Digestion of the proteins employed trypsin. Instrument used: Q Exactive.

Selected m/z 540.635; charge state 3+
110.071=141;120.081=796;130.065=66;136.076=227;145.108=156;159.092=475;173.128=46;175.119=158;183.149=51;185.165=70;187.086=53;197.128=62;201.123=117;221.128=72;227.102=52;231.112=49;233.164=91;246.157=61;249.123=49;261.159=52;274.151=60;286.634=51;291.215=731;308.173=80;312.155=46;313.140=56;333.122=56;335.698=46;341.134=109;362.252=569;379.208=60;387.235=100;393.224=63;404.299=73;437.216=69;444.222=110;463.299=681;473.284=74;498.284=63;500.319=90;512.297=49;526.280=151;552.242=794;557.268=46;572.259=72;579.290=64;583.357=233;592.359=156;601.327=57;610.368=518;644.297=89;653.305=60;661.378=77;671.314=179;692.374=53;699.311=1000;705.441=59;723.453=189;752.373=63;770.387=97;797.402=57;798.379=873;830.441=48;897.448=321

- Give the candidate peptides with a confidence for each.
  [+144.1021]-YEDFVVLFTAK[+144.1021]
P(correct): 0.99

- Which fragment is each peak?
  120.081 (imm(F)); 136.076 (imm(Y)); 145.108 (whole tag); 221.128 (int(FT-CO)); 231.112 (int(FT-H2O)); 233.164 (int(LF-CO)); 249.123 (int(FT)); 261.159 (int(LF)); 291.215 (y1+); 308.173 (b1+); 362.252 (y2+); 437.216 (b2+); 463.299 (y3+); 552.242 (b3+); 592.359 (y4-H2O+); 610.368 (y4+); 671.314 (a4+); 699.311 (b4+); 705.441 (y5-H2O+); 723.453 (y5+); 770.387 (a5+); 798.379 (b5+); 897.448 (b6+)

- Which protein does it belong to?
  Plasma alpha-L-fucosidase (Fuca2, Q99KR8), residues 94 to 104.